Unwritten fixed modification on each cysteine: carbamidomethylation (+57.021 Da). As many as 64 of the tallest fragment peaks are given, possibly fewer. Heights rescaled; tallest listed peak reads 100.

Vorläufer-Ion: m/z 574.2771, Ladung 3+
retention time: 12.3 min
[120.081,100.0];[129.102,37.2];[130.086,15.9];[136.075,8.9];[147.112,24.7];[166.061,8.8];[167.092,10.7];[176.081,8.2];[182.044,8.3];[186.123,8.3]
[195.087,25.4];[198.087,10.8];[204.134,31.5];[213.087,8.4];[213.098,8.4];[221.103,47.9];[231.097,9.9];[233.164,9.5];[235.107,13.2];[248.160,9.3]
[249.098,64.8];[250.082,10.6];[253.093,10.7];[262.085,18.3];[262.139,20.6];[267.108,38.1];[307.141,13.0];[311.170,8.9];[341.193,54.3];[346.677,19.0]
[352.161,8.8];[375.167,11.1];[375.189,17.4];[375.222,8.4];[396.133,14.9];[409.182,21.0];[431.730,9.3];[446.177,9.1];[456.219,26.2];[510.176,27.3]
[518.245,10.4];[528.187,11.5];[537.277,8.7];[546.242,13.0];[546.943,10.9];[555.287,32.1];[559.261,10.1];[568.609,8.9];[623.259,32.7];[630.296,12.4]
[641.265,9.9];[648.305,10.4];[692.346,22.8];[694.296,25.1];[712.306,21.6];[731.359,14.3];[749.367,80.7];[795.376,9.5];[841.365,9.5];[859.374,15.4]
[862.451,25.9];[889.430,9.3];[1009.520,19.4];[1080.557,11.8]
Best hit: EHM[Oxidation]NLAFIGHVDHGK
Assignment confidence: secure, 99%
Molecular formula: C75H113N23O22S
Monoisotopic mass: 1719.8151 Da
Explained intensity: 76%
Backbone bonds with an ion: 12 of 14
Source protein: Elongation factor 1-alpha (tuf, O27132)
Species: Methanothermobacter thermautotrophicus
Measured neutral mass: 1719.809 Da
Ion assignments:
[120.081,100.0] <imm. F>;[129.102,37.2] <y1-H2O>;[130.086,15.9] <y1-NH3>;[136.075,8.9] <unassigned>;[147.112,24.7] <y1>;[166.061,8.8] <unassigned>;[167.092,10.7] <internal GH-CO>;[176.081,8.2] <unassigned>;[182.044,8.3] <unassigned>;[186.123,8.3] <y2-H2O>
[195.087,25.4] <internal GH>;[198.087,10.8] <unassigned>;[204.134,31.5] <y2>;[213.087,8.4] <unassigned>;[213.098,8.4] <unassigned>;[221.103,47.9] <unassigned>;[231.097,9.9] <unassigned>;[233.164,9.5] <unassigned>;[235.107,13.2] <unassigned>;[248.160,9.3] <unassigned>
[249.098,64.8] <b2-H2O>;[250.082,10.6] <unassigned>;[253.093,10.7] <internal DH>;[262.085,18.3] <internal M[Oxidation]N>;[262.139,20.6] <unassigned>;[267.108,38.1] <b2>;[307.141,13.0] <unassigned>;[311.170,8.9] <unassigned>;[341.193,54.3] <y3>;[346.677,19.0] <y6++>
[352.161,8.8] <internal HVD>;[375.167,11.1] <internal M[Oxidation]NL>;[375.189,17.4] <y7++>;[375.222,8.4] <unassigned>;[396.133,14.9] <b3-H2O>;[409.182,21.0] <internal GHVD>;[431.730,9.3] <y8++>;[446.177,9.1] <unassigned>;[456.219,26.2] <y4>;[510.176,27.3] <b4-H2O>
[518.245,10.4] <unassigned>;[528.187,11.5] <b4>;[537.277,8.7] <y5-H2O>;[546.242,13.0] <unassigned>;[546.943,10.9] <unassigned>;[555.287,32.1] <y5>;[559.261,10.1] <unassigned>;[568.609,8.9] <unassigned>;[623.259,32.7] <b5-H2O>;[630.296,12.4] <unassigned>
[641.265,9.9] <b5>;[648.305,10.4] <b6-CH4SO>;[692.346,22.8] <y6>;[694.296,25.1] <b6-H2O>;[712.306,21.6] <b6>;[731.359,14.3] <y7-H2O>;[749.367,80.7] <y7>;[795.376,9.5] <b7-CH4SO>;[841.365,9.5] <b7-H2O>;[859.374,15.4] <b7>
[862.451,25.9] <y8>;[889.430,9.3] <unassigned>;[1009.520,19.4] <y9>;[1080.557,11.8] <y10>

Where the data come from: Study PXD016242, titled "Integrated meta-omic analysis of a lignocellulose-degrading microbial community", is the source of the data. Digestion of the proteins employed trypsin. Spectra from Q Exactive, fragmentation method HCD.